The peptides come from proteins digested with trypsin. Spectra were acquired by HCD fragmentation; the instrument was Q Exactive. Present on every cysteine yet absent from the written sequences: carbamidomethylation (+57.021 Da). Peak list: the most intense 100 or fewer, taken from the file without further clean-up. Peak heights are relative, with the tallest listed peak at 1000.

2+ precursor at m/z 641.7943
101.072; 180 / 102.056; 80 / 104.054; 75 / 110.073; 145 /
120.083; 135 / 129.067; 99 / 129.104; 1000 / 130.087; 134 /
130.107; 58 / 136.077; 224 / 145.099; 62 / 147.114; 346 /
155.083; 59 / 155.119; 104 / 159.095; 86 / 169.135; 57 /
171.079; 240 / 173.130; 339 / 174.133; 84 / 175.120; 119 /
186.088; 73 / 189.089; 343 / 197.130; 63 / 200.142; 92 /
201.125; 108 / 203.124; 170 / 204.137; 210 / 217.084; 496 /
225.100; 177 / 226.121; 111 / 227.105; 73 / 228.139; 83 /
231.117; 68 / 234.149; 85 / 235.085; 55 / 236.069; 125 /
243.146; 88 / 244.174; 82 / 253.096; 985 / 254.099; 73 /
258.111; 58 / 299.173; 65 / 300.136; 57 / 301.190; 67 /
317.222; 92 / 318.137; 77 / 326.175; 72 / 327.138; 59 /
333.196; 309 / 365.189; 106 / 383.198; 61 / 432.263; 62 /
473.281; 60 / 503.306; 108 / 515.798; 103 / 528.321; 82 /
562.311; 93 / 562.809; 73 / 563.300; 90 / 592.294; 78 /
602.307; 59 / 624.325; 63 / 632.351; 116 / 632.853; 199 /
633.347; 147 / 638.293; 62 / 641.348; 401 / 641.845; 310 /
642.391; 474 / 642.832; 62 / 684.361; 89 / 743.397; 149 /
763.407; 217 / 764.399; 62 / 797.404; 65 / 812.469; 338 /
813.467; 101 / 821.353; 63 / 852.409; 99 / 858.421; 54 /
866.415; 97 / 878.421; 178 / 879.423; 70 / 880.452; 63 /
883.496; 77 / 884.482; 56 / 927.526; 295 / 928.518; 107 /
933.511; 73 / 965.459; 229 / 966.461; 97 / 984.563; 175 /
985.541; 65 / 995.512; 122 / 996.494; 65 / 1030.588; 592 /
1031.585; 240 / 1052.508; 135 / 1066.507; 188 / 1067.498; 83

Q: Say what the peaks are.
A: 147.114 [y1]; 333.196 [y2]; 432.263 [y3]; 503.306 [y4]; 632.351 [y5]; 763.407 [y6]; 878.421 [y7]; 965.459 [y8]; 1066.507 [y9]; 217.084 [b2]; 318.137 [b3]; 129.104 [y1-H2O]; 130.087 [y1-NH3]; 189.089 [a2]; 102.056 [immonium E]; 104.054 [immonium M]; 159.095 [immonium W]; 130.107 [y1-H2O M+1]; 879.423 [y7 M+1]; 966.461 [y8 M+1]

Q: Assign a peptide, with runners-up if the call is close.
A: TDTSDMEAVWK - very strong, 99%

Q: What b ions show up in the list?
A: b2 and b3.